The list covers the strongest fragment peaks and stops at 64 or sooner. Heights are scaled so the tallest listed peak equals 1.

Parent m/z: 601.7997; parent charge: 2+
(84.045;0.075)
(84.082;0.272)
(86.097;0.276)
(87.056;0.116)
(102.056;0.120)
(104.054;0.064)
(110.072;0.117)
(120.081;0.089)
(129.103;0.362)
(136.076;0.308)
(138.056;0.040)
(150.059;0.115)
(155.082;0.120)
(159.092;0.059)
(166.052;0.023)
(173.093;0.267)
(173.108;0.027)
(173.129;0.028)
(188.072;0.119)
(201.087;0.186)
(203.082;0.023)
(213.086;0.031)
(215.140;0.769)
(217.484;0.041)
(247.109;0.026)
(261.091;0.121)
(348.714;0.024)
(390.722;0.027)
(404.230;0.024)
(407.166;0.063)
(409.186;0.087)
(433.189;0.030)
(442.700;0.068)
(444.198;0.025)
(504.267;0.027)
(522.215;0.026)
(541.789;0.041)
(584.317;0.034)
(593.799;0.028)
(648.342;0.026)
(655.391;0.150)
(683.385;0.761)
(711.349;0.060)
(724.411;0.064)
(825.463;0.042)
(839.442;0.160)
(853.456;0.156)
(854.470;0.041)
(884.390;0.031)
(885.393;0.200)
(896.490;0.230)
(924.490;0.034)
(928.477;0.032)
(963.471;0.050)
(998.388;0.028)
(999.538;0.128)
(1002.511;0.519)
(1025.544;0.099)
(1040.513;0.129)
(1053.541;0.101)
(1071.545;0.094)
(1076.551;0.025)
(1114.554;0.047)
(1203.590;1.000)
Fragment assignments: 84.045 (imm E-H2O); 84.082 (imm K-NH3); 86.097 (imm L/I); 102.056 (imm E); 104.054 (imm M); 136.076 (imm Y); 150.059 (y1); 173.093 (a2); 201.087 (b2); 261.091 (y2-H2O); 648.342 (b5); 711.349 (y5); 839.442 (y6); 924.490 (b7); 1002.511 (y7); 1025.544 (a8); 1053.541 (b8)
Best candidate: AEYKRYLEM
Chance of being right: 99%
Mods: none
Elemental formula: C54H83N13O16S
Calculated mass: 1201.5801 Da
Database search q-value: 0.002
Source protein: Splicing factor 3A subunit 3 (SF3A3, Q12874)
Position in protein: 180-188
Neutral mass: 1201.585 Da
Stretches of unproven order: A1-E2, Y6-L7

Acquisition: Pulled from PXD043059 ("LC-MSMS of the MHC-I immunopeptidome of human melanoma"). Taxonomy: Homo sapiens. Conditions of this sample: extract: MHC class I immunoprecipitated peptides. Undigested sample; no protease applied. The instrument used was orbitrap.